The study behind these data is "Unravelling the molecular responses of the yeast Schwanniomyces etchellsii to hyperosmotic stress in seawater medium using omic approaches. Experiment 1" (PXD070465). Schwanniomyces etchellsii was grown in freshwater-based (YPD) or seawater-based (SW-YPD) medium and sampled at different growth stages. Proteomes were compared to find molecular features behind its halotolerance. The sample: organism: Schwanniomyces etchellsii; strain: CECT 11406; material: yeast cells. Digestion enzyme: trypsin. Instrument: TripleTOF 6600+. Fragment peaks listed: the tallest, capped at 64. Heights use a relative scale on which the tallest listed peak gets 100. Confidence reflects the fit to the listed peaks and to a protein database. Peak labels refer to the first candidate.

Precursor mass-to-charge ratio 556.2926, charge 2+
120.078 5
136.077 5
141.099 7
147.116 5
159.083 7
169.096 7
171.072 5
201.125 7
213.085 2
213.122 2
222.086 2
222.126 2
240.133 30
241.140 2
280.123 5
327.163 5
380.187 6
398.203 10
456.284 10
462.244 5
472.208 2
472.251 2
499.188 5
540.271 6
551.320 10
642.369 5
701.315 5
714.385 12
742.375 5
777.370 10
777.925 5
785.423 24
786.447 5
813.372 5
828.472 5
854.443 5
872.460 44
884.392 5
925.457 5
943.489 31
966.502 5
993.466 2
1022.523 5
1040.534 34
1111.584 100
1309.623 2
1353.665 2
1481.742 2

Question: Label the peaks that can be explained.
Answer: 551.320 -> y5, 714.385 -> y6 +Y, 785.423 -> y7 +A, 872.460 -> y8 +S, 943.489 -> y9 +A, 472.251 -> y9^2, 1040.534 -> y10 +P, 169.096 -> b2 +AP, 240.133 -> b3 +A, 327.163 -> b4 +S, 398.203 -> b5 +A, 854.443 -> y8-18, 1022.523 -> y10-18, 222.126 -> b3-18, 380.187 -> b5-18, 701.315 -> b8-18, 1111.584 -> p, 120.078 -> imm F, 136.077 -> imm Y

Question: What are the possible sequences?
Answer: APASAYASFVK
ID confidence: 99%
Runners-up: none in contention

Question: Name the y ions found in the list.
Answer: y5, y6, y7, y8, y9 and y10.

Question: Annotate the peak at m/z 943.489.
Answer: Ion y9 is the peak at m/z 943.489: the last 9 residues (ASAYASFVK), charge 1+.

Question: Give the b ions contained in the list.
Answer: b2, b3, b4 and b5.

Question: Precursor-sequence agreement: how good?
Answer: The m/z should be 556.2928 in theory, so the error is -0.3 ppm.